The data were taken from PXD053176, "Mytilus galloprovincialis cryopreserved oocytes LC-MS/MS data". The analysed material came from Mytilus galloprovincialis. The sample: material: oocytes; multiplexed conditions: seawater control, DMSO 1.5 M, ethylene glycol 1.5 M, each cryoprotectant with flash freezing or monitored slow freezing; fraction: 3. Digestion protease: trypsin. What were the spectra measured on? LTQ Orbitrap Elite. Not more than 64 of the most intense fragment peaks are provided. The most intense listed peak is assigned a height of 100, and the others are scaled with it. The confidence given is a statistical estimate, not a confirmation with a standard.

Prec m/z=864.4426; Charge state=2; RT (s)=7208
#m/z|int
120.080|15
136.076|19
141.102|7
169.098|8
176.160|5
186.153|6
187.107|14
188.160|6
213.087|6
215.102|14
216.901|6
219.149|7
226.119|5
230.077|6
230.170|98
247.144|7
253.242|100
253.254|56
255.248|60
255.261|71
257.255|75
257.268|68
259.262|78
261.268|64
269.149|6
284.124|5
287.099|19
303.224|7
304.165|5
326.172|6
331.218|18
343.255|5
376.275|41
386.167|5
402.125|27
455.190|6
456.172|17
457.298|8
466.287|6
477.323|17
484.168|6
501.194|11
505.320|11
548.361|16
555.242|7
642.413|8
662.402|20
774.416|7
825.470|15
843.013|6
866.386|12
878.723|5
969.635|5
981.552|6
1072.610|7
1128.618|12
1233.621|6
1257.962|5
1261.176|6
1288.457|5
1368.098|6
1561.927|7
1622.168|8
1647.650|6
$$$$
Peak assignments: y1 = 376.275; y2 = 477.323; y3 = 548.361; y4 = 662.402; y5 = 825.470; y7 = 981.552; y8 = 1128.618; b2 = 215.102; b4 = 386.167; b5 = 501.194; b5-NH3 = 484.168; a2 = 187.107; imm. F = 120.080; imm. Y = 136.076; intact tag = 230.170
First choice: VDGNDVFGVYNATK(+229.16)
Posterior probability: 99%
Elemental formula: C74[13C]4H119N18[15N]O25
Precursor error: -1.3 ppm
Intensity explained: 26%
Backbone bonds with an ion: 10 of 13
Organism: Mytilus galloprovincialis
Order not shown by the fragments: V1-D2, G3-N4, G8-V9